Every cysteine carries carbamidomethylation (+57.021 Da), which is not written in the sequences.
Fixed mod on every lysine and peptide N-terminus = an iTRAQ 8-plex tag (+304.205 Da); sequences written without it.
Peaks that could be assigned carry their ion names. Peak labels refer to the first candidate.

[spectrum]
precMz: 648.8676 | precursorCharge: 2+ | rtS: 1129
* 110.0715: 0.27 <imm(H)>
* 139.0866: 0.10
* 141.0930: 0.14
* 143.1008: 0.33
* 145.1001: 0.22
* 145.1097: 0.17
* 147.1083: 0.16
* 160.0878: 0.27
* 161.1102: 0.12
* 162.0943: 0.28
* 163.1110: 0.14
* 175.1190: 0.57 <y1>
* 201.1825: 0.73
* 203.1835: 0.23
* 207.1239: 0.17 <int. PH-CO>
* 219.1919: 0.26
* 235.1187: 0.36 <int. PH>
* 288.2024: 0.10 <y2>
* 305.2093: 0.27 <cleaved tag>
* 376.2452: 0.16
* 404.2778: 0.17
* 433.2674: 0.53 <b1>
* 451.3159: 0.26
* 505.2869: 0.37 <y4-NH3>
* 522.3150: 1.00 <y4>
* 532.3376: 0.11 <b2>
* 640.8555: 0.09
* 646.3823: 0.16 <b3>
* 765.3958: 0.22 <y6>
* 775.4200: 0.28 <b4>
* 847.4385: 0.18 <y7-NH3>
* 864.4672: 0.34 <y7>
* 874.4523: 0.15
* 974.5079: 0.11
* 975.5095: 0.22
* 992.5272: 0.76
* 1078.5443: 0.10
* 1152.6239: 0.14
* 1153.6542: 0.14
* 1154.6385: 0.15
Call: QVNEPHIR
Posterior probability: 99%
Other contenders: nothing close
Mods: only the fixed ones
Calculated mass: 1295.7253 Da
Error: -3.6 ppm
Matched intensity: 47%
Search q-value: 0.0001
From protein: Collagen alpha-1(VI) chain (COL6A1, P12109)
Neutral mass: 1295.721 Da
Residues the ladder does not order: P5-H6

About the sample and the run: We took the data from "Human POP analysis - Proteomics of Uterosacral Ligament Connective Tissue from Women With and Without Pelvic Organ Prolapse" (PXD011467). Origin (species): Homo sapiens. Sample conditions: material: uterosacral ligament connective tissue. Protein cleavage by trypsin. MS/MS acquired on Q Exactive.